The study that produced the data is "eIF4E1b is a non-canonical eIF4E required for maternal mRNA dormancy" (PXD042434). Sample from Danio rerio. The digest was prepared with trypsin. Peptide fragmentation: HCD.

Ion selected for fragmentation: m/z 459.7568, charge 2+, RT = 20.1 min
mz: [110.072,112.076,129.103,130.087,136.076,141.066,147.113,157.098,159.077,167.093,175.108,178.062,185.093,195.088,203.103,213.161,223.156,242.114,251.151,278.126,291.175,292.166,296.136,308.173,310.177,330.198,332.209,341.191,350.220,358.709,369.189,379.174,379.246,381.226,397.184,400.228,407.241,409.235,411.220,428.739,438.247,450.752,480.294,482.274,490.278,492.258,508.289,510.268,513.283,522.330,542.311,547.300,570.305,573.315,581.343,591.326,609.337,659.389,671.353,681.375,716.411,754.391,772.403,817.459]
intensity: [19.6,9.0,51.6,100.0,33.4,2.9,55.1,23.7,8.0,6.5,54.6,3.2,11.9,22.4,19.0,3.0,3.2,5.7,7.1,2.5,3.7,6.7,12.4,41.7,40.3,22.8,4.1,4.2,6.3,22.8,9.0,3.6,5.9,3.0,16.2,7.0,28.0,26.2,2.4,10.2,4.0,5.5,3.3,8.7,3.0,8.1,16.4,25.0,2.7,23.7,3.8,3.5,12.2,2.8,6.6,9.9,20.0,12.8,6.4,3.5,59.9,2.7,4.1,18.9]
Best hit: TTGHLVYK [99%]
Modified residues: none
Chemical formula: C42H67N11O12
Theoretical neutral mass: 917.4971 Da
Matched intensity: 87%
Cleavages seen: 7 of 7
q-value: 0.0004
Source protein: Elongation factor 1-alpha (eef1a1l3, Q7ZWA1)
Species: Danio rerio
Peak assignments: 110.072 [imm(H)], 129.103 [y1-H2O+], 130.087 [y1-NH3+], 136.076 [imm(Y)], 141.066 [internal-TG-H2O], 147.113 [y1+], 159.077 [internal-TG], 167.093 [internal-GH-CO], 175.108 [a2+], 185.093 [b2-H2O+], 195.088 [internal-GH], 203.103 [b2+], 213.161 [internal-LV], 223.156 [internal-HL-CO], 242.114 [b3-H2O+], 251.151 [internal-HL], 278.126 [internal-TGH-H2O], 292.166 [y2-H2O+], 296.136 [internal-TGH], 308.173 [internal-GHL], 310.177 [y2+], 330.198 [y5++], 350.220 [internal-HLV], 358.709 [y6++], 369.189 [a4+], 379.174 [b4-H2O+], 397.184 [b4+], 400.228 [y7-H2O++], 407.241 [internal-GHLV], 409.235 [y7++], 450.752 [p-H2O++], 482.274 [a5+], 492.258 [b5-H2O+], 510.268 [b5+], 513.283 [internal-HLVY], 522.330 [y4+], 581.343 [a6+], 591.326 [b6-H2O+], 609.337 [b6+], 659.389 [y5+], 716.411 [y6+], 754.391 [b7-H2O+], 772.403 [b7+], 817.459 [y7+]